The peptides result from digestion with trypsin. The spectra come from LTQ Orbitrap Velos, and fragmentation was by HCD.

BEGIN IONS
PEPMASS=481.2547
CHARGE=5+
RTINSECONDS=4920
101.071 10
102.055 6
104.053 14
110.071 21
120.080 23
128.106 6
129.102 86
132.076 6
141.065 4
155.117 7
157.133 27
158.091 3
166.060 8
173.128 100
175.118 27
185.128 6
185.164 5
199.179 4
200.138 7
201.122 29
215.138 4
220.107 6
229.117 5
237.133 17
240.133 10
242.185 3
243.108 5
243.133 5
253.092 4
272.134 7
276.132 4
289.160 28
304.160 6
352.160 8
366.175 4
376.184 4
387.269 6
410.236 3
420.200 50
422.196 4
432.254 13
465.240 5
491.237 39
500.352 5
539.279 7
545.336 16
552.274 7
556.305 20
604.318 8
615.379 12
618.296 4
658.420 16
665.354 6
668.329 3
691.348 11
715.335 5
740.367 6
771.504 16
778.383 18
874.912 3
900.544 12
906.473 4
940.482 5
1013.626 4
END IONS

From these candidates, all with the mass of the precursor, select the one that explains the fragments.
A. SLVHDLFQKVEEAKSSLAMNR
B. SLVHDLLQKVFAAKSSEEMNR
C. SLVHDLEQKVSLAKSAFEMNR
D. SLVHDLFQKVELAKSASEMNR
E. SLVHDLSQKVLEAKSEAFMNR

Choose A, SLVHDLFQKVEEAKSSLAMNR. Ion types: b and y; matched: 13 for A, 7 for B, 6 for C, 8 for D and 6 for E.

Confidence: almost certain, 99%
What each peak is: 175.118: y1, 289.160: y2, 420.200: y3, 491.237: y4, 604.318: y5, 691.348: y6, 778.383: y7, 906.473: y8, 618.296: y11++, 201.122: b2, 552.274: b5, 665.354: b6, 940.482: b8, 158.091: y1-NH3, 272.134: y2-NH3, 740.367: b13-NH3++, 173.128: a2, 200.138: internal AK, 229.117: internal DL, 237.133: internal VH, 253.092: internal HD, 276.132: internal FQ, 352.160: internal VHD, 366.175: internal HDL, 376.184: internal DLF, 465.240: internal LVHD, 101.071: imm Q, 102.055: imm E, 104.053: imm M, 110.071: imm H, 120.080: imm F
Apparently also in the isolation window: ALKDQINQLELLLKER (4+, m/z 481.78): 185.128: b2, 304.160: y2, 432.254: y3, 545.336: y4, 556.305: b5, 658.420: y5, 771.504: y6, 900.544: y7, 1013.626: y8